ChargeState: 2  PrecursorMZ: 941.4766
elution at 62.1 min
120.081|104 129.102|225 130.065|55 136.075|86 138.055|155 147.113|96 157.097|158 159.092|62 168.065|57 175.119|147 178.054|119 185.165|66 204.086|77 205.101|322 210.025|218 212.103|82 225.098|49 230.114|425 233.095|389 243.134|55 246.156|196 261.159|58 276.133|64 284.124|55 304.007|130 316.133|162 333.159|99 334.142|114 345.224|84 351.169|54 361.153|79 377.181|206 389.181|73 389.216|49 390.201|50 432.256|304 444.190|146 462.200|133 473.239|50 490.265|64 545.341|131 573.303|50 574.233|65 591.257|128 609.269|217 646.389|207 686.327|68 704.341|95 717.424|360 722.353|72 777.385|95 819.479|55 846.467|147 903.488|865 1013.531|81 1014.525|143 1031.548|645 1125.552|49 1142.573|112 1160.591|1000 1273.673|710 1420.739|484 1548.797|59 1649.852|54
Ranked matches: {"TMTQFLEQGEATLSVAR": "high"}
Monoisotopic mass: 1880.9302 Da
Precursor error: +4.5 ppm
Bond coverage: 15 of 16
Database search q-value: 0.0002
Precursor neutral mass: 1880.939 Da
Stretches of unproven order: T1-M2
Interpreted peaks: 1160.591 -> y11, 903.488 -> y9, 1273.673 -> y12, 1031.548 -> y10, 1420.739 -> y13, 230.114 -> int TQ, 233.095 -> b2, 717.424 -> y7, 205.101 -> a2, 432.256 -> y4, 609.269 -> b5, 646.389 -> y6, 377.181 -> int TQF, 246.156 -> y2, 316.133 -> b3-H2O, 175.119 -> y1, 846.467 -> y8, 444.190 -> b4-H2O, 1014.525 -> y10-NH3, 462.200 -> b4, 545.341 -> y5, 591.257 -> b5-H2O, 334.142 -> b3, 1142.573 -> y11-H2O, 120.081 -> immonium F, 704.341 -> b6-H2O, 345.224 -> y3, 212.103 -> int TQ-H2O, 1013.531 -> y10-H2O, 361.153 -> int MTQ, 722.353 -> b6, 490.265 -> int TQFL, 276.133 -> int QF, 1548.797 -> y14, 261.159 -> int FL, 243.134 -> int LE, 1649.852 -> y15, 390.201 -> int FLE, 389.216 -> int QFL

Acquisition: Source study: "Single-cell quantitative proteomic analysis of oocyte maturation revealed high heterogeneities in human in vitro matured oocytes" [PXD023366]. Organism of origin: Homo sapiens. Single oocytes lysed in RapiGest, reduced with DTT, alkylated with iodoacetamide, digested with trypsin, desalted on StageTips; label-free LC-MS/MS on a Q Exactive HF. Recorded for this sample: material: oocyte (single cell); time: metaphase II; treatment: in vitro maturation. Proteolysis was carried out with trypsin. The peptide ions were fragmented by HCD; the mass spectrometer was Q Exactive HF.